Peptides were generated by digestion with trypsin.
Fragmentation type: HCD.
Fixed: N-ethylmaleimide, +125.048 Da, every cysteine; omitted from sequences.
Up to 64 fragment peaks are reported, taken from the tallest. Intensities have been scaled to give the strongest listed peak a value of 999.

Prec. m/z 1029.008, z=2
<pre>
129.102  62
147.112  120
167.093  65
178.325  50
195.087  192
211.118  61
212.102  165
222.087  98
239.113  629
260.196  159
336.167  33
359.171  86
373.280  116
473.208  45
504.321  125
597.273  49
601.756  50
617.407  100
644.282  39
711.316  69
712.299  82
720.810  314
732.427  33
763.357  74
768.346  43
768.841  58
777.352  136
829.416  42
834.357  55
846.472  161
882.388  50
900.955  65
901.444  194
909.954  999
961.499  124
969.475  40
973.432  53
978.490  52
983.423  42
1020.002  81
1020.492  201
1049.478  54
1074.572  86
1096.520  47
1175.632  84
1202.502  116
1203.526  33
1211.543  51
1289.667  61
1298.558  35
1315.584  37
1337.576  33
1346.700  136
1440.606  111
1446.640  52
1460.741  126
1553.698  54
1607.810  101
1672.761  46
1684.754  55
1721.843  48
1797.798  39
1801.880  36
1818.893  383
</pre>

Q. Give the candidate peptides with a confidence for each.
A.
#1 THPNFNGNTLDNDIMLIK, probability 0.99

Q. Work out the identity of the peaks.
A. y(1)-18 at 129.102, y(1) at 147.112, a(2) at 211.118, internal PN at 212.102, b(2) at 239.113, y(2) at 260.196, b(3) at 336.167, internal PNF at 359.171, y(3) at 373.280, y(4) at 504.321, b(5) at 597.273, y(5) at 617.407, internal PNFNGN at 644.282, b(6) at 711.316, b(13)-17(2+) at 712.299, b(13)(2+) at 720.810, y(6) at 732.427, b(7) at 768.346, b(14)-17(2+) at 768.841, b(14)(2+) at 777.352, b(15)-17(2+) at 834.357, y(7) at 846.472, b(8) at 882.388, y(16)-18(2+) at 900.955, y(16)-17(2+) at 901.444, y(16)(2+) at 909.954, y(8) at 961.499, y(17)-18(2+) at 969.475, y(17)(2+) at 978.490, b(9) at 983.423, precursor-18(2+) at 1020.002, precursor-17(2+) at 1020.492, y(9) at 1074.572, b(10) at 1096.520, y(10) at 1175.632, b(11) at 1211.543, y(11) at 1289.667, y(12) at 1346.700, b(13) at 1440.606, y(13) at 1460.741, b(14) at 1553.698, y(14) at 1607.810, b(15) at 1684.754, y(15) at 1721.843, b(16) at 1797.798, y(16)-17 at 1801.880, y(16) at 1818.893

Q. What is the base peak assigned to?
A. The signal at m/z 909.954 corresponds to y(16)(2+), namely the last 16 residues (PNFNGNTLDNDIMLIK), charge 2+.